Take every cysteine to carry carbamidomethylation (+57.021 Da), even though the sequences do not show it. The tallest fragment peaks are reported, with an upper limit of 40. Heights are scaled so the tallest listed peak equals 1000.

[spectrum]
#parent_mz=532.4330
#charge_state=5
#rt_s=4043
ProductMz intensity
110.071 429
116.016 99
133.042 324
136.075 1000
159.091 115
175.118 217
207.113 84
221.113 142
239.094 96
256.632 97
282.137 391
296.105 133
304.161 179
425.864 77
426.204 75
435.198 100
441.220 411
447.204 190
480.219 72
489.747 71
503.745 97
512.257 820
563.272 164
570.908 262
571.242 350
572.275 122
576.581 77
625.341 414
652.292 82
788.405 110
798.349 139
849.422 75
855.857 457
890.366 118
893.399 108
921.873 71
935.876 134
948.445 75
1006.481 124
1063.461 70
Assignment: HRGPDWSGLHCYEDCYLAHER (0.99)
Modified residues: only the fixed ones | Molecular formula: C114H160N36O35S2 | Bond coverage: 13 of 20
Peaks accounted for:
mz,ion
110.071,H immonium
133.042,C(cam) immonium
136.075,Y immonium
159.091,W immonium
175.118,y1
221.113,y3++
256.632,y4++
282.137,b5++
304.161,y2
435.198,b11+++
441.220,y3
447.204,b8++
503.745,b9++
512.257,y4
563.272,b5
570.908,b14+++
571.242,b14+++ isotope
572.275,b10++
625.341,y5
652.292,b11++
788.405,y6
798.349,b13++
855.857,b14++
893.399,b8
935.876,b15++
948.445,y7
1006.481,b9
1063.461,y8

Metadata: Organism: Arabidopsis thaliana. The proteins had been digested by trypsin. Fragment spectra were generated by HCD and measured on Orbitrap Fusion Lumos.